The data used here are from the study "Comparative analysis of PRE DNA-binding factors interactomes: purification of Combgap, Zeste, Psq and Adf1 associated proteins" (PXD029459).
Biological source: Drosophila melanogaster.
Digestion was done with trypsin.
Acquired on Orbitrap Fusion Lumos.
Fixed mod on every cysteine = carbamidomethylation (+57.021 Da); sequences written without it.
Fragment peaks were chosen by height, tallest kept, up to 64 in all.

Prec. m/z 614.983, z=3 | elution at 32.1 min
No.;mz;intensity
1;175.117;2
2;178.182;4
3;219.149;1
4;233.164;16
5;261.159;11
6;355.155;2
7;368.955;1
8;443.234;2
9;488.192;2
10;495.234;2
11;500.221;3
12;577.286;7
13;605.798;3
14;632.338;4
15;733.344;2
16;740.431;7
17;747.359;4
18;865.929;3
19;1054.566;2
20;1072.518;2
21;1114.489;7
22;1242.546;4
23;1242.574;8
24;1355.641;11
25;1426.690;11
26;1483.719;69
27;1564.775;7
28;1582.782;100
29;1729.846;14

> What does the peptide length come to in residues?
Peptide length = 16 residues.

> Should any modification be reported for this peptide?
Modifications to report: none.

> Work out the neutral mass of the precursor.
Neutral mass: 1841.927 Da; formula: (m/z − 1.00728) × 3.

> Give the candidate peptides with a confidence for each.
{"LFVGALKDDHDEQSIR": "99%"}

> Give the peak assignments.
175.117 (y1+) | 632.338 (y5+) | 747.359 (y6+) | 500.221 (y8++) | 1114.489 (y9+) | 1242.574 (y10+) | 1355.641 (y11+) | 1426.690 (y12+) | 1483.719 (y13+) | 1582.782 (y14+) | 1729.846 (y15+) | 577.286 (y15+++) | 261.159 (b2+) | 733.344 (y13-H2O++) | 1564.775 (y14-H2O+) | 233.164 (a2+)